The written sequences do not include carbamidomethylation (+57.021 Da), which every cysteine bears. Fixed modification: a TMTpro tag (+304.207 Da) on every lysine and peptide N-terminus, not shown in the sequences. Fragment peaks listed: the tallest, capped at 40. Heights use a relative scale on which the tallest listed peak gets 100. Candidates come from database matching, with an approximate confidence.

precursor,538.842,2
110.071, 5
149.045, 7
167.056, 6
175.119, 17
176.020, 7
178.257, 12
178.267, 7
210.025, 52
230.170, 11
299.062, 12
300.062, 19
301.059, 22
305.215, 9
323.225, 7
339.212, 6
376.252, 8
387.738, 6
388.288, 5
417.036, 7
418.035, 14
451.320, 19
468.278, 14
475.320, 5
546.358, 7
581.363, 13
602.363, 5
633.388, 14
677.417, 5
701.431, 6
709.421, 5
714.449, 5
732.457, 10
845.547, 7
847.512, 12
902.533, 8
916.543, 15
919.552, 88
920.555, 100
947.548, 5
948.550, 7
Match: AVASVLGR, 0.90
Modified residues: only the fixed ones
Chemical formula: C41[13C]7H86N12[15N]2O13
Cleavages seen: 7 of 7
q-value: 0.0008
Protein: (Lyso)-N-acylphosphatidylethanolamine lipase (Abhd4, Q8VD66)
Species: Mus musculus
Neutral mass: 1075.669 Da
Marked peaks: {"175.119": "y1+", "633.388": "b4+", "732.457": "b5+", "305.215": "tag ion", "376.252": "b1+", "845.547": "b6+", "546.358": "b3+", "701.431": "y7+", "714.449": "b5-H2O+", "475.320": "b2+", "602.363": "y6+"}

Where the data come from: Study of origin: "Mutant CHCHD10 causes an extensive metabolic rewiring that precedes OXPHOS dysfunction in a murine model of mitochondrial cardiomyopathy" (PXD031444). Biological source: Mus musculus. The protease here was trypsin. Instrument and fragmentation method: Orbitrap Fusion Lumos, HCD.